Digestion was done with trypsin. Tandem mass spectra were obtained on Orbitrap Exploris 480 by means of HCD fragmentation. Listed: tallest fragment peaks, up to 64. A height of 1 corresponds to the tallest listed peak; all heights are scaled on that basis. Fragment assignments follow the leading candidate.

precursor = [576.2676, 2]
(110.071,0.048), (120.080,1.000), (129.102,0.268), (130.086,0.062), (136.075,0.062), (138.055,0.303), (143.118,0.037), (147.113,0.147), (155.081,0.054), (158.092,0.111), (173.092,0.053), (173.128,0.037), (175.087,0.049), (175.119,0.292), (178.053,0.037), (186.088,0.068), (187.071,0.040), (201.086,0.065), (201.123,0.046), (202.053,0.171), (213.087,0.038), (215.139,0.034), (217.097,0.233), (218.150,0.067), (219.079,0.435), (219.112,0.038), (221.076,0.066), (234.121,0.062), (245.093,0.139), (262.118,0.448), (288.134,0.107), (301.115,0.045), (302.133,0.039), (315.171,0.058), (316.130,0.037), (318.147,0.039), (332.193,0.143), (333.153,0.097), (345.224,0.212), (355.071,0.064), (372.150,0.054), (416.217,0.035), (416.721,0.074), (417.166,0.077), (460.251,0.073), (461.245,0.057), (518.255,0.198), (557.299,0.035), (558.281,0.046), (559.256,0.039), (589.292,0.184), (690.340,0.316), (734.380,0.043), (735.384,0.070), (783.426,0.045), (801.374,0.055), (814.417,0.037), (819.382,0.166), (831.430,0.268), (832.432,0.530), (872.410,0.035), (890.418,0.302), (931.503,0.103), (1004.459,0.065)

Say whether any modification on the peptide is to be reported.
Negative.

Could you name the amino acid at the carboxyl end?
The residue is lysine (K).

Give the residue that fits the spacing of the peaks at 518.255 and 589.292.
The peaks are 71.037 apart, matching alanine (A) with residue mass 71.037.

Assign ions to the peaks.
120.08 [F immonium]; 129.10 [y1-H2O]; 130.09 [y1-NH3]; 147.11 [y1]; 155.08 [int TA-H2O]; 158.09 [int NA-CO]; 173.09 [int TA]; 186.09 [int NA]; 187.07 [int GE]; 201.09 [int AE]; 201.12 [y2-NH3]; 218.15 [y2]; 234.12 [a2]; 245.09 [b2-NH3]; 262.12 [b2]; 301.12 [int GEN]; 302.13 [int AET]; 316.13 [b3-NH3]; 332.19 [y3]; 333.15 [b3]; 372.15 [int AGEN]; 518.26 [y5]; 589.29 [y6]; 690.34 [y7]; 801.37 [y8-H2O]; 819.38 [y8]; 872.41 [y9-H2O]; 890.42 [y9]; 1004.46 [y10]

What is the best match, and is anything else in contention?
FNAETAGENAK (0.99)

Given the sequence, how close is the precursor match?
-4.2 ppm, based on a calculated m/z of 576.2700.

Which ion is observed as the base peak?
The ion at m/z 120.080 is F immonium, corresponding to the immonium ion of phenylalanine.